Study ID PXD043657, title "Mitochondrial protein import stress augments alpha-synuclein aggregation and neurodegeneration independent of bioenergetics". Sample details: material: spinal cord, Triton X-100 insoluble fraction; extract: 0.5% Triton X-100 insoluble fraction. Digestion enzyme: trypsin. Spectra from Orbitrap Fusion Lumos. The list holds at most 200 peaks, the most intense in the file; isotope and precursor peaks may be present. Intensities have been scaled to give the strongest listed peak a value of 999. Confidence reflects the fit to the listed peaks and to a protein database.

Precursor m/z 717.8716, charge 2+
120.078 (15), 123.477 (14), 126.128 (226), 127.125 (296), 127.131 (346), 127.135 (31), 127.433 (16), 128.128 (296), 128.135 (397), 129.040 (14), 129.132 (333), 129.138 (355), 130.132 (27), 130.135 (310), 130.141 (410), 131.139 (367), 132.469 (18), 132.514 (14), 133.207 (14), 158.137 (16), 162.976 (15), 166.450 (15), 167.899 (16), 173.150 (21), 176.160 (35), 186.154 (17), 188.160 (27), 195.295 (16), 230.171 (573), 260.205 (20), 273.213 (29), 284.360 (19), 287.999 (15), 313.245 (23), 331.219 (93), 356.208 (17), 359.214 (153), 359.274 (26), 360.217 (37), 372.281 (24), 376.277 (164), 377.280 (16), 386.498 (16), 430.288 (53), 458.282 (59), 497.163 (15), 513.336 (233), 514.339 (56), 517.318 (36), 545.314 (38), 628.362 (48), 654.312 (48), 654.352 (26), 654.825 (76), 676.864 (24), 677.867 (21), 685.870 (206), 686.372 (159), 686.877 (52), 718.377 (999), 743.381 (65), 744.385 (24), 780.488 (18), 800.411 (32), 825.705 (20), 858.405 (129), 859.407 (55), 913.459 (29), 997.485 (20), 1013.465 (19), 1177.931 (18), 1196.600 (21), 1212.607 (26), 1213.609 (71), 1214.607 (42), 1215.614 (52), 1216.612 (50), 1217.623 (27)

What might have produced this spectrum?
(+229.16)-EVSM(+15.99)DDHK(+229.16) [99%]

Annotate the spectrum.
126.128 tag reporter; 127.125 tag reporter; 127.131 tag reporter; 127.135 tag reporter; 128.128 tag reporter; 128.135 tag reporter; 129.132 tag reporter; 129.138 tag reporter; 130.132 tag reporter; 130.135 tag reporter; 130.141 tag reporter; 131.139 tag reporter; 230.171 tag ion; 331.219 a1; 359.214 b1; 360.217 b1 M+1; 376.277 y1; 377.280 y1 M+1; 430.288 a2; 458.282 b2; 513.336 y2; 514.339 y2 M+1; 517.318 a3; 545.314 b3; 628.362 y3; 685.870 parent-CH4SO^2; 686.372 parent-CH4SO^2 M+1; 686.877 parent-CH4SO^2 M+2; 743.381 b5-CH4SO; 744.385 b5-CH4SO M+1; 858.405 b6-CH4SO; 859.407 b6-CH4SO M+1; 913.459 y6-CH4SO

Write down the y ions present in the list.
y1, y2 and y3.

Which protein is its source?
Sodium/potassium-transporting ATPase subunit alpha-1 (Atp1a1, Q8VDN2), residues 38 to 45.